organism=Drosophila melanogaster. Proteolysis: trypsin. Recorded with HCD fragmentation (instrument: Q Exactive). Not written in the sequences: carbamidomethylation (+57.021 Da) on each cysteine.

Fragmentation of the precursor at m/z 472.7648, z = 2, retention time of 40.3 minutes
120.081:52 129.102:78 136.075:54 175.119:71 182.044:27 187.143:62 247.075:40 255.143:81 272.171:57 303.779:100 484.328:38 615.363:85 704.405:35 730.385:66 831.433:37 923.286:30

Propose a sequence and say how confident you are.
ITDMIVPR (confident)

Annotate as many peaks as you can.
mz,ion
175.119,y1+
187.143,a2+
247.075,DM internal
255.143,y2-NH3+
272.171,y2+
484.328,y4+
615.363,y5+
730.385,y6+
831.433,y7+

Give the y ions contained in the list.
y1, y2, y4, y5, y6 and y7.

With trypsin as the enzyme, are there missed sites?
It has none.

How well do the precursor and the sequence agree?
Calculated m/z: 472.7653; error: -1.1 ppm.